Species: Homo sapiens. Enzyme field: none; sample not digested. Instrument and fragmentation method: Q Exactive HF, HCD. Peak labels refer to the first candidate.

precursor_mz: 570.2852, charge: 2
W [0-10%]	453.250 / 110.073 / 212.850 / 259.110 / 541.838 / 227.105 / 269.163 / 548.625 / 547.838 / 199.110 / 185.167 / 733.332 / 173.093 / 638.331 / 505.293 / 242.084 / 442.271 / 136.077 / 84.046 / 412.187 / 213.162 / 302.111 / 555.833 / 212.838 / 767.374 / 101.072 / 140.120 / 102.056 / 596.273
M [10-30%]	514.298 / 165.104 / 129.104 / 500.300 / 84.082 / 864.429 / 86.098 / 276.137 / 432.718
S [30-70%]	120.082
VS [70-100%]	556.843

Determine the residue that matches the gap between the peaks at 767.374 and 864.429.
The difference is 97.055, which corresponds to proline (P), residue mass 97.053.

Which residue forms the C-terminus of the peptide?
Leucine or isoleucine, L/I.

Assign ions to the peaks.
y2+ = 269.163; y4+ = 453.250; y6+ = 638.331; y7+ = 767.374; y8+ = 864.429; y8++ = 432.718; b2+ = 276.137; b2-NH3+ = 259.110; internal-PEAN = 412.187; internal-PEANPS = 596.273; immonium E-H2O = 84.046; immonium L/I = 86.098; immonium Q = 101.072; immonium E = 102.056; immonium H = 110.073; immonium F = 120.082

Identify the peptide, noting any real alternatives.
FQPEANPSHL (almost certain)

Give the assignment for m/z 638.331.
The peak at m/z 638.331 comes from y6+, that is, the last 6 residues (ANPSHL), charge 1+.